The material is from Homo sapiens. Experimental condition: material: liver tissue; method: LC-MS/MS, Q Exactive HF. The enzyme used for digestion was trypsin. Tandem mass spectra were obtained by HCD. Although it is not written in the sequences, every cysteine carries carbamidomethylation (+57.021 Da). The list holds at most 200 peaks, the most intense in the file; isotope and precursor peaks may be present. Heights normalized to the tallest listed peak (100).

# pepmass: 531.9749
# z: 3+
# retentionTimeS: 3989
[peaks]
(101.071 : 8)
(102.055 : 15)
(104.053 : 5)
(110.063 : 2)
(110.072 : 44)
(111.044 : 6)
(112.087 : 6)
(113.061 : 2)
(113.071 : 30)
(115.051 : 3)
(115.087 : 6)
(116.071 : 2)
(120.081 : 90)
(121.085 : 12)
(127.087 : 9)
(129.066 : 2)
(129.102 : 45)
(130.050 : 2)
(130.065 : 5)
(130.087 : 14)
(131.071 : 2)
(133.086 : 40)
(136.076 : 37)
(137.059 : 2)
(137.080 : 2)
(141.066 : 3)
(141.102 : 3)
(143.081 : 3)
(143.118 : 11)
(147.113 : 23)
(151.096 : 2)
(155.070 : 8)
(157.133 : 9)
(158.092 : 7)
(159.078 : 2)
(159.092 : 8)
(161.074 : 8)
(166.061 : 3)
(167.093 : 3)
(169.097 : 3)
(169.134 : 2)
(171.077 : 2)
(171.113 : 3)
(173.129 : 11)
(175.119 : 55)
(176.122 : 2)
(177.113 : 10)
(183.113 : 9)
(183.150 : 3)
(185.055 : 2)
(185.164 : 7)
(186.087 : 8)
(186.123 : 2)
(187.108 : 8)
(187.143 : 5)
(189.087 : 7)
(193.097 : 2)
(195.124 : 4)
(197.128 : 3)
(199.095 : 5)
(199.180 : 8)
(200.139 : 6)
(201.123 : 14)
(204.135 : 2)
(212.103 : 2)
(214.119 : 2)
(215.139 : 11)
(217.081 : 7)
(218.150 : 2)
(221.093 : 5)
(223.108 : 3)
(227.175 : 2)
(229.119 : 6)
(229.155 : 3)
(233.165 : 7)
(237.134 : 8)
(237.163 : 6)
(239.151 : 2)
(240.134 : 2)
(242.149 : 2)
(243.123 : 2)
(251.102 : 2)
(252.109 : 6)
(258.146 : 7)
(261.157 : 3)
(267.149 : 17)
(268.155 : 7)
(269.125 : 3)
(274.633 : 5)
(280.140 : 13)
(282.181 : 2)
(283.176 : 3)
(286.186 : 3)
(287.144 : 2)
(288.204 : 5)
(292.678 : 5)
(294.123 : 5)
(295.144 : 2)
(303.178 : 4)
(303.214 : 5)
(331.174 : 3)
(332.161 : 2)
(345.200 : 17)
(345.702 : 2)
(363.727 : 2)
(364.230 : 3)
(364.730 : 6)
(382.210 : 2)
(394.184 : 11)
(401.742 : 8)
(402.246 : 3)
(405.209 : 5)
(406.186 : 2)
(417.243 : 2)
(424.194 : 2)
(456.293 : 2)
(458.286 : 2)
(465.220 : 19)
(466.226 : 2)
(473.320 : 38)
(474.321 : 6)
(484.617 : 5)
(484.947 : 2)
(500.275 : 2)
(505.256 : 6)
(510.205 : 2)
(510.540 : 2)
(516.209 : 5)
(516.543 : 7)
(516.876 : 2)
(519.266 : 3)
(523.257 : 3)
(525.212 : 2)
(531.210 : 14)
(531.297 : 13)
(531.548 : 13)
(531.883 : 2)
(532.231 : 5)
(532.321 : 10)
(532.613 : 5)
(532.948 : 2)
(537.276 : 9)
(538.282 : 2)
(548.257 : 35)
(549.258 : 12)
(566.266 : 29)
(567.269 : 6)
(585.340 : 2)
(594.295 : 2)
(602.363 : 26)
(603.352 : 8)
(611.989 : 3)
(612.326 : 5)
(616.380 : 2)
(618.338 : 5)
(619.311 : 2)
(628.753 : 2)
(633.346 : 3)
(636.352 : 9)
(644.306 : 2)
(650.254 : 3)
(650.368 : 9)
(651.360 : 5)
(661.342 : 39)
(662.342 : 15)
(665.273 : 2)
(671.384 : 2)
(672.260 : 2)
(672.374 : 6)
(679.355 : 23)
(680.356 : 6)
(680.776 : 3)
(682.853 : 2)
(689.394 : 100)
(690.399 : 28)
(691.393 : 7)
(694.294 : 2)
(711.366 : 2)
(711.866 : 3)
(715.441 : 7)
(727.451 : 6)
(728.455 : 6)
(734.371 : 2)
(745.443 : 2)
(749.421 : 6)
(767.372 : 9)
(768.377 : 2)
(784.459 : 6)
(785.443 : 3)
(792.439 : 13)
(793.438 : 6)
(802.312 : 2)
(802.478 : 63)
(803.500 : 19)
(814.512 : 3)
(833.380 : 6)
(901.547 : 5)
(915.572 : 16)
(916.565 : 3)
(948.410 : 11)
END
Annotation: 175.119 y1 +R, 303.214 y2 +K, 473.320 y4 +GL, 237.163 y4^2+, 602.363 y5 +E, 689.394 y6 +S, 345.200 y6^2+, 802.478 y7 +L, 401.742 y7^2+, 915.572 y8 +I, 458.286 y8^2+, 484.617 y13^3+, 143.081 b1 +[+43.0058]-V, 280.140 b2 +H, 394.184 b3 +N, 465.220 b4 +A, 566.266 b5 +T, 679.355 b6 +L, 792.439 b7 +I, 158.092 y1-NH3, 286.186 y2-NH3, 200.139 y3-NH3^2+, 456.293 y4-NH3, 585.340 y5-NH3, 292.678 y5-H2O^2+, 671.384 y6-H2O, 672.374 y6-NH3, 784.459 y7-H2O, 785.443 y7-NH3, 548.257 b5-H2O, 274.633 b5-H2O^2+, 661.342 b6-H2O, 331.174 b6-H2O^2+, 115.087 a1, 651.360 a6, 143.118 internal GL-CO, 171.113 internal GL, 173.129 internal LS-CO, 183.113 internal LS-H2O, 186.087 internal NA, 187.143 internal TL-CO, 189.087 internal SE-CO, 197.128 internal TL-H2O, 199.180 internal LI-CO, 201.123 internal LS, 215.139 internal TL, 217.081 internal SE, 227.175 internal LI, 252.109 internal HN, 424.194 internal HNAT, 102.055 imm E, 110.072 imm H, 112.087 imm R-NH3, 176.122 y1 M+1, 345.702 y6^2+ M+1, 402.246 y7^2+ M+1, 466.226 b4 M+1, 474.321 y4 M+1, 484.947 y13^3+ M+1, 549.258 b5-H2O M+1, 567.269 b5 M+1, 662.342 b6-H2O M+1, 680.356 b6 M+1, 690.399 y6 M+1, 793.438 b7 M+1
Best match: [+43.0058]-VHNATLILSEGLKR (prob. 99%)
PTMs: carbamylation on the N-terminus; Cleavages seen: 12 of 13; Species: Homo sapiens; Residues the ladder does not order: G11-L12